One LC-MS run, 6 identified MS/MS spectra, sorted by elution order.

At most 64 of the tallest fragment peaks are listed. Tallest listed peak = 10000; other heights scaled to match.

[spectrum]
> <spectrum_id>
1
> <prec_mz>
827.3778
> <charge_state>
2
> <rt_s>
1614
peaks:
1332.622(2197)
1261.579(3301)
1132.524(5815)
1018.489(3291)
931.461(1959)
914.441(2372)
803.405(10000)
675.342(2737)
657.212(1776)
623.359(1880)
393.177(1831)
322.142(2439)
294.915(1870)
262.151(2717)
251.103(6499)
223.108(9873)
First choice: SYAAENSQGAADQVSR
ID confidence: near certain
Alternatives: nothing close
Calculated mass: 1652.7390 Da
Mass error: +1.2 ppm
Fragment matches: y2 +SR at 262.15; y6 at 675.34; y8 +GA at 803.41; y9 +Q at 931.46; y10 +S at 1018.49; y11 +N at 1132.52; y12 +E at 1261.58; y13 +A at 1332.62; b2 +SY at 251.10; b3 +A at 322.14; b4 +A at 393.18; y9-NH3 at 914.44; a2 at 223.11

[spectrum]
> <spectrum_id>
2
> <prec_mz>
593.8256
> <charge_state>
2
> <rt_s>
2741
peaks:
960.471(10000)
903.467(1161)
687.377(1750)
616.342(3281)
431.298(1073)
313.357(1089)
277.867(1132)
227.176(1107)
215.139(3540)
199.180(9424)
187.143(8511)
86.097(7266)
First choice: LIGSEAPLGSSR
ID confidence: very likely
Alternatives: nothing close
Calculated mass: 1185.6354 Da
Mass error: +1.1 ppm
Fragment matches: y6 at 616.34; y7 +A at 687.38; y9 +SE at 903.47; y10 +G at 960.47; b2 +LI at 227.18; a2 at 199.18; imm(L/I) at 86.10

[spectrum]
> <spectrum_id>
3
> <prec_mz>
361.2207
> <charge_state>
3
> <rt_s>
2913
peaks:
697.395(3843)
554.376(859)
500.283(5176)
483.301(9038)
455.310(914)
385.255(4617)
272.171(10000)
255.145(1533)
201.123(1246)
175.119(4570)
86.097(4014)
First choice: LSALPVEVPR isolated at M+1
ID confidence: very likely
Alternatives: nothing close
Calculated mass: 1079.6339 Da
Fragment matches: y1 +R at 175.12; y2 +P at 272.17; y4 +EV at 500.28; b2 +LS at 201.12; y2-NH3 at 255.15; imm(L/I) at 86.10

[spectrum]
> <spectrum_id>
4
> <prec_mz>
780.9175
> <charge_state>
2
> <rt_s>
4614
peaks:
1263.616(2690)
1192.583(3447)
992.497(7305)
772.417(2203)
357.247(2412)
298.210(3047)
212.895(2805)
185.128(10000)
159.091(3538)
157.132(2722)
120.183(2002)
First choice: ALLAEAGYTEANPLK
ID confidence: very likely
Alternatives: nothing close
Calculated mass: 1559.8195 Da
Mass error: +0.6 ppm
Fragment matches: y3 +PLK at 357.25; y7 at 772.42; y9 +GY at 992.50; y11 +EA at 1192.58; y12 +A at 1263.62; b2 +AL at 185.13; b3 +L at 298.21; a2 at 157.13

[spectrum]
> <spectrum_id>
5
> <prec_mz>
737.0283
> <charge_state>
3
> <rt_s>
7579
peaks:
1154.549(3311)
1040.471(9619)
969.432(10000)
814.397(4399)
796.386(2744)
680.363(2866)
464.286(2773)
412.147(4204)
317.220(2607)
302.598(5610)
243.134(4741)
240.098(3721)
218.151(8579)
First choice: EQDGAVTLIELAC[Carbamidomethyl]ETDFVAK
ID confidence: very likely
Alternatives: nothing close
Calculated mass: 2208.0620 Da
Mass error: +0.5 ppm
Fragment matches: y2 +AK at 218.15; y3 +V at 317.22; y4 +F at 464.29; y6 +TD at 680.36; y8 +C[Carbamidomethyl]E at 969.43; y9 +A at 1040.47; b8 at 814.40; b2-H2O at 240.10; b4-H2O at 412.15; b8-H2O at 796.39; internal-IE at 243.13

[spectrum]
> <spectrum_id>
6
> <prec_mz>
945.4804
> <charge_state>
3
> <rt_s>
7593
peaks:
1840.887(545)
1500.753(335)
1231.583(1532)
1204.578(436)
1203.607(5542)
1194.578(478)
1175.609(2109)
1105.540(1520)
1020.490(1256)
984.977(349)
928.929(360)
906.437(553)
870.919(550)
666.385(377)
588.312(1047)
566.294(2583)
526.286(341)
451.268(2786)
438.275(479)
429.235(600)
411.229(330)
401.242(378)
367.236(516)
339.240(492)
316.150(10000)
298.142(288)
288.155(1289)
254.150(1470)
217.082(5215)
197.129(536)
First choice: TDVLPVGLALDEFSSDIRPQDDLYR
ID confidence: near certain
Alternatives: nothing close
Calculated mass: 2833.4134 Da
Mass error: +2.1 ppm
Fragment matches: y3 +LYR at 451.27; y4 +D at 566.29; y7 +PQD at 906.44; y9 +IR at 1175.61; y9++ at 588.31; y14++ at 870.92; y16++ +LD at 984.98; y17++ +A at 1020.49; y19++ +GL at 1105.54; y21++ +PV at 1203.61; b2 +TD at 217.08; b3 +V at 316.15; b4 +L at 429.24; b5 +P at 526.29; b3-H2O at 298.14; b4-H2O at 411.23; a3 at 288.16; a4 at 401.24; internal-PV at 197.13; internal-PVG at 254.15; internal-LPVG at 367.24; internal-PVGLA at 438.28

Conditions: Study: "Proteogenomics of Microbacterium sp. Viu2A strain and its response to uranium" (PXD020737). Sample species: Microbacterium sp. Experimental condition: strain: Viu2A. Enzyme: trypsin. Instrument: Q Exactive HF.